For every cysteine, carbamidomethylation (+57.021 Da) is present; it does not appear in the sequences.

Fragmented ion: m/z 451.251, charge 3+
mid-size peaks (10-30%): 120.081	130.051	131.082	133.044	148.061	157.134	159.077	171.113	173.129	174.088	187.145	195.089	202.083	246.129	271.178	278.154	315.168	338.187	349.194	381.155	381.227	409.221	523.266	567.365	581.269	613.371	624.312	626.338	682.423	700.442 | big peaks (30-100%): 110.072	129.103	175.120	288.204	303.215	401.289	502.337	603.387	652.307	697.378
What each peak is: 175.120 y1 +R | 288.204 y2 +I | 401.289 y3 +I | 502.337 y4 +T | 603.387 y5 +T | 700.442 y6 +P | 159.077 b2 +AS | 409.221 b4 +LH | 523.266 b6 +GG | 652.307 b7 +E | 271.178 y2-17 | 682.423 y6-18 | 131.082 a2 | 381.227 a4 | 624.312 a7 | 195.089 internal HG | 338.187 internal SLH | 381.155 internal HGGE | 110.072 immonium H
ID: ASLHGGEPTTIIR
How sure: very high
Elemental formula: C58H98N18O19
Share of listed intensity explained: 62%
Bond coverage: 9 of 12
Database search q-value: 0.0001
Protein match: Nidogen-1 (NID1, P14543)
Taxon: Homo sapiens
Measured neutral mass: 1350.731 Da
Order not shown by the fragments: A1-S2, L3-H4

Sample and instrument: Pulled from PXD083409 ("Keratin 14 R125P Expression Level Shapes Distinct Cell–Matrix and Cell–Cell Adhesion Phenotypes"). The sample was prepared from Homo sapiens. Cells grown 72 h, crosslinked with DTBP, lysed in RIPA, cell bodies washed off, adhesion complexes scraped, acetone-precipitated, in-gel trypsin digested; nanoLC-MS/MS (UltiMate 3000, Q Exactive HF, 60 min gradient), Mascot/Scaffold spectral counting. Sample details: material: integrin adhesion complexes from keratinocytes; time: 72 h culture; extract: DTBP-crosslinked integrin adhesion complex isolation, in-gel trypsin digestion. Cleaved with trypsin. The measurements were made on Q Exactive HF.